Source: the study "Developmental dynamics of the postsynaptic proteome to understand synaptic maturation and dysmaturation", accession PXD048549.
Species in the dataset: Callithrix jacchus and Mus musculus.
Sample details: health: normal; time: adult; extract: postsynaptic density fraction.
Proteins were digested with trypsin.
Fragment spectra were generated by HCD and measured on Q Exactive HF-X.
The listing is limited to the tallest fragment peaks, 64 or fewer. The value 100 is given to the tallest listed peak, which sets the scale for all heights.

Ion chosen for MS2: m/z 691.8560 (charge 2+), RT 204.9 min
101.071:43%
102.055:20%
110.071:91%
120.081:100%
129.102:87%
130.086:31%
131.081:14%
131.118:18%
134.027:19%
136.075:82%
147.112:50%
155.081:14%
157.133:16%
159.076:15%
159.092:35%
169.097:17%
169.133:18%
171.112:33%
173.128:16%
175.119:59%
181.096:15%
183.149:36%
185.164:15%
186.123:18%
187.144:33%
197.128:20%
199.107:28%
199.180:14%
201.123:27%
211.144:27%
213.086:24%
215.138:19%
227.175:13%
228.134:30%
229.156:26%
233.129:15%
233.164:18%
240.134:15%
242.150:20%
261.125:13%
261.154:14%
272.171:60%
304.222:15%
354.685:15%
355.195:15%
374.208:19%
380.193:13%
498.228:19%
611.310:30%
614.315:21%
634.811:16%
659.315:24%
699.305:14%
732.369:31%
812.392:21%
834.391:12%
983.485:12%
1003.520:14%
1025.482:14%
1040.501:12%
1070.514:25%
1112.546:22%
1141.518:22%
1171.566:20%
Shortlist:
* TLQEVLTMEYR (confidence 0.99)
Modified residues: none; Theoretical neutral mass: 1381.6912 Da; Mass error: +4.5 ppm; Explained intensity: 19%; Cleavages seen: 5 of 10; Protein: 3-hydroxyisobutyryl-CoA hydrolase (HIBCH, A0A5F4W0I4); Residues: 441-451; Taxon: Callithrix jacchus; Precursor neutral mass: 1381.697 Da; Order not fixed by the main ion series: T1-L2, E4-V5, T7-Y10
Fragment annotation:
175.12 → y(1)
699.31 → y(5)
812.39 → y(6)
1040.50 → y(8)
215.14 → b(2)
197.13 → b(2)-H2O
187.14 → a(2)
101.07 → immonium Q
102.06 → immonium E
136.08 → immonium Y